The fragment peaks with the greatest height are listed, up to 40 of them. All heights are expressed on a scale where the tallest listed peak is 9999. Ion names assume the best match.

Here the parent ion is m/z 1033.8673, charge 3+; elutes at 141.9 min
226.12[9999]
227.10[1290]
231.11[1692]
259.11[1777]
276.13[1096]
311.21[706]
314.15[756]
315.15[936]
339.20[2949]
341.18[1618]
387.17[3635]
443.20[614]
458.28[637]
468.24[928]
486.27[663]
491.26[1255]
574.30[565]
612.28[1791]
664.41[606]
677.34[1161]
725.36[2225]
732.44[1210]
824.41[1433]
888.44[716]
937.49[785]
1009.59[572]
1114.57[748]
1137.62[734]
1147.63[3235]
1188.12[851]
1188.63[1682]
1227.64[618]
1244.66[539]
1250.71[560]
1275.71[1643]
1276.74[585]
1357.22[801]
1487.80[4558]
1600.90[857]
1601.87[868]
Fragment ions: 226.12 [internal QP], 231.11 [a2], 259.11 [b2], 276.13 [internal FQ], 314.15 [internal GQQ], 315.15 [internal QW], 339.20 [internal PQL], 341.18 [internal PDK], 387.17 [b3], 443.20 [internal QQW], 486.27 [internal PQLF], 491.26 [y5], 612.28 [b5], 664.41 [internal PDKPLL], 677.34 [y6], 725.36 [b6], 824.41 [y7], 937.49 [y8], 1114.57 [y19²⁺], 1147.63 [y10], 1188.12 [y20²⁺], 1244.66 [y21²⁺], 1275.71 [y11], 1357.22 [y23²⁺], 1487.80 [y13], 1600.90 [y14]
Best hit: (-17.03)-QFQPQLFGQQWQLPDKPLLFWGTGTR (0.99)
Molecular formula: C148H211N37O37
Intensity explained: 81%
Cleavages seen: 13 of 25
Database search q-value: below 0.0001
Protein: Kinteoplast poly(A) polymerase complex 1 subunit (LtaPh_3228700, A0A640KPE5)
Location: 769-794
Protein's organism: Leishmania tarentolae
Residues whose order the peaks leave open: Q1-F2, P4-Q5, G8-Q12, P14-D15, P17-L18, G22-R26

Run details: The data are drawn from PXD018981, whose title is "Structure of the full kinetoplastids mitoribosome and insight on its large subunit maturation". The study covers Leishmania tarentolae and Trypanosoma cruzi cruzi. Proteolysis was carried out with trypsin. Acquired on Q Exactive with HCD.